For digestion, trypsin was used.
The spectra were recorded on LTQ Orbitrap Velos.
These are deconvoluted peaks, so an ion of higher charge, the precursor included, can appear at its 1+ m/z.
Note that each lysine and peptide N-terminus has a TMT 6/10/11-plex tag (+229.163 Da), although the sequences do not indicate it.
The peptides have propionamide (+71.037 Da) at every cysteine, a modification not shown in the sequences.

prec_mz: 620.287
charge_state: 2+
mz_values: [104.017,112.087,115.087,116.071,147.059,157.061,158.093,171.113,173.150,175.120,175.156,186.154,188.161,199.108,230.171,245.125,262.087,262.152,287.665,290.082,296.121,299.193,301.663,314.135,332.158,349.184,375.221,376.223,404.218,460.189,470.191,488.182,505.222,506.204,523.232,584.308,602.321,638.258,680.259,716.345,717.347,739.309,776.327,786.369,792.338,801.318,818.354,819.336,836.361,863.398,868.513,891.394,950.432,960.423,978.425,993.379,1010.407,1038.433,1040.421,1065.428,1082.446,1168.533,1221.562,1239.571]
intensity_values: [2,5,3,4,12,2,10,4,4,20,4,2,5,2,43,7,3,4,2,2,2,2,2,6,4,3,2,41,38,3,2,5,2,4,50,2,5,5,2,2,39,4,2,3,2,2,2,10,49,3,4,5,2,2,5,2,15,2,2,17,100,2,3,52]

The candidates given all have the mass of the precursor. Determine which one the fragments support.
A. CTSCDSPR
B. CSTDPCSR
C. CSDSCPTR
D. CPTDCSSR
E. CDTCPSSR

Chosen: D (CPTDCSSR).

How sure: 0.99
Ions assigned: 112.09 [R-NH3 immonium], 158.09 [y1-NH3], 171.11 [int(PT-CO)], 175.12 [y1], 199.11 [int(PT)], 230.17 [tag ion], 245.13 [y2-NH3], 262.09 [int(CS)], 262.15 [y2], 290.08 [int(DC)], 314.14 [int(PTD)], 332.16 [y3-NH3], 349.18 [y3], 376.22 [a1], 404.22 [b1], 488.18 [int(PTDC)], 505.22 [y4-H2O], 506.20 [y4-NH3], 523.23 [y4], 584.31 [b3-H2O], 602.32 [b3], 638.26 [y5], 717.35 [b4], 739.31 [y6], 818.35 [y7-H2O], 819.34 [y7-NH3], 836.36 [y7], 863.40 [a5], 891.39 [b5], 950.43 [a6], 960.42 [b6-H2O], 978.43 [b6], 1239.57 [prec]